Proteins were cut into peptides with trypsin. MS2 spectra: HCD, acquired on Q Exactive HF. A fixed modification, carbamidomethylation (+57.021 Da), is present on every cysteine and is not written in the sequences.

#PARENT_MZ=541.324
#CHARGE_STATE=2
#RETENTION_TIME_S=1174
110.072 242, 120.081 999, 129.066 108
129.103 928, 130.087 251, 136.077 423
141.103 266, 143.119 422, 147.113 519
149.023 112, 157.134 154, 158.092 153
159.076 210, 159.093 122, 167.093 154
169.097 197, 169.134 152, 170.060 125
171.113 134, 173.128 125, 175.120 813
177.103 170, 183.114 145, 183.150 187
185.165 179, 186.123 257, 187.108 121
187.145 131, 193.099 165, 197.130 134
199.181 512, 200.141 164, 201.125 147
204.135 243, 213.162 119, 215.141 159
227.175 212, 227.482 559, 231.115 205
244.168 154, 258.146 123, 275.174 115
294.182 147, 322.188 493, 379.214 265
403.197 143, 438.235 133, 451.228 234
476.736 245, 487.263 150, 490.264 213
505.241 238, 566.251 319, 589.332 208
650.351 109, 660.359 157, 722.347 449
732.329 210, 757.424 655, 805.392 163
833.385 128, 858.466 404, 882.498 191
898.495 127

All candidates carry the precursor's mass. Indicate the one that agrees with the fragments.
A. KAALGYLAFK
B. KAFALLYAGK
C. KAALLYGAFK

Answer: B
b and y ions with a match: 4 for A, 6 for B and 4 for C.

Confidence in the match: 99%
Fragment matches: 147.113 is y1, 204.135 is y2, 275.174 is y3, 438.235 is y4, 882.498 is y8, 200.141 is b2, 129.103 is y1-H2O, 130.087 is y1-NH3, 186.123 is y2-H2O, 187.108 is y2-NH3, 258.146 is y3-NH3, 183.114 is b2-NH3, 120.081 is imm F, 136.077 is imm Y